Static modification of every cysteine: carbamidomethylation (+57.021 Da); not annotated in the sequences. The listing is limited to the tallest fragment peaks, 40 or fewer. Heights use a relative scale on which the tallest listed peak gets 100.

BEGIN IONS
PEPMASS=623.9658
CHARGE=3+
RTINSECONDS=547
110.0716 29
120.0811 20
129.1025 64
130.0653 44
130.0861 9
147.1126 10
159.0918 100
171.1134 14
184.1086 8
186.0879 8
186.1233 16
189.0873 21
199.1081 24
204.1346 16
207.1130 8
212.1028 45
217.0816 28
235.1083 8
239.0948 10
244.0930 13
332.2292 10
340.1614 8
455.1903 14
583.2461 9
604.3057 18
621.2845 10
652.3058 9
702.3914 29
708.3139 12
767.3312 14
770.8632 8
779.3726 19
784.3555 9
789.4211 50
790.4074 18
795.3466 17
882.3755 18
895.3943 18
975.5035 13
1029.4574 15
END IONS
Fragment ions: 147.11 (y1), 204.13 (y2), 332.23 (y3), 702.39 (y7), 789.42 (y8), 975.50 (y9), 779.37 (y14^2+), 199.11 (b2), 652.31 (b6), 767.33 (b7), 895.39 (b8), 129.10 (y1-H2O), 130.09 (y1-NH3), 186.12 (y2-H2O), 770.86 (y14-NH3^2+), 171.11 (a2), 184.11 (internal PN-CO), 186.09 (internal GQ), 212.10 (internal PN), 244.09 (internal QD), 340.16 (internal PNQ), 455.19 (internal PNQD), 583.25 (internal PNQDQ), 159.09 (W immonium)
Possible identities: {"TPNPNQDQWSGQNAKGK": "99%"}
Modified residues: none
Calculated mass: 1868.8765 Da
Backbone bonds with an ion: 10 of 16
Residues whose order the peaks leave open: T1-P2, P4-Q6, G11-A14

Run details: Source species: Homo sapiens. Experimental condition: material: seminal plasma. Note that fragmentation was by HCD.